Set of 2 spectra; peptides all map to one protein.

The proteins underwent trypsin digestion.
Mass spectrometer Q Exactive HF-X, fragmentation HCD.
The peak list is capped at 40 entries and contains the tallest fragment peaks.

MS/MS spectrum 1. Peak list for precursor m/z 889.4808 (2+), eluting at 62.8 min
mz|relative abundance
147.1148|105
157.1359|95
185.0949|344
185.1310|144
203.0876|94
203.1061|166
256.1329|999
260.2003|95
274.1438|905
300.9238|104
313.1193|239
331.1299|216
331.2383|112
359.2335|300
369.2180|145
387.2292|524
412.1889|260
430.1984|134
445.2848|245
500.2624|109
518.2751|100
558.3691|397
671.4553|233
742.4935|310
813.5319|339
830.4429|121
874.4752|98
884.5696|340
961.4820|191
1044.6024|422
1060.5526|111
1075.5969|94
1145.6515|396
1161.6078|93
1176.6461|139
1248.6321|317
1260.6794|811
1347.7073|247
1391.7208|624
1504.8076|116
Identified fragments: y1 +K = 147.11, y2 +I = 260.20, y3 +A = 331.24, y4 +N = 445.28, y5 +L = 558.37, y6 +I = 671.46, y7 +A = 742.49, y8 +A = 813.53, y9 +A = 884.57, y10 +C[Carbamidomethyl] = 1044.60, y11 +T = 1145.65, y12 +D = 1260.68, y13 +M = 1391.72, y14 +L = 1504.81, b2 +TT = 203.11, b3 +A = 274.14, b4 +L = 387.23, b5 +M = 518.28, y16-NH3^2+ = 830.44, b2-H2O = 185.09, b3-H2O = 256.13, b4-H2O = 369.22, b5-H2O = 500.26, a4 = 359.23, AL-CO internal = 157.14, AL internal = 185.13
Potential peptides: {"TTALMDTC[Carbamidomethyl]AAAILNAIK": "secure"}

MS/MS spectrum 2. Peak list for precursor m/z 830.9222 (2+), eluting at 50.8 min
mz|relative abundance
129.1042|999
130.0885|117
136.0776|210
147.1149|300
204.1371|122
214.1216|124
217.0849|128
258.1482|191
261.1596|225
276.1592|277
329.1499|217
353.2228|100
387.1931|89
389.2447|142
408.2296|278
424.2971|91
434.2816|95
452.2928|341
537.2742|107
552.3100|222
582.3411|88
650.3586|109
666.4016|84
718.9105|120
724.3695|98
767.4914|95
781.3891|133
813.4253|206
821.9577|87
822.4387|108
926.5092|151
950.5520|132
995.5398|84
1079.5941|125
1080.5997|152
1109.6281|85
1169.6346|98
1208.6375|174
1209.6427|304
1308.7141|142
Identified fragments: y1 +K = 147.11, y2 +G = 204.14, y3 +G = 261.16, y4 +F = 408.23, y5 +E = 537.27, y6 +L = 650.36, y7 +Y = 813.43, y8 +L = 926.51, y10 +DK = 1169.63, y12^2+ +DY = 724.37, y13^2+ +N = 781.39, b2 +VN = 214.12, b3 +D = 329.15, y1-H2O = 129.10, y1-NH3 = 130.09, Imm-Y = 136.08
Potential peptides: {"VNDYDKLYLEFGGK": "probable"}

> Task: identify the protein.
DUF1846 domain-containing protein (BTBSAS_50129, A0A1D2LNM7, Brochothrix thermosphacta).

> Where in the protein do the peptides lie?
VNDYDKLYLEFGGK (23-36), TTALMDTCAAAILNAIK (382-398).

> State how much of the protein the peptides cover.
Sequence coverage is 6% (31 of 502 residues).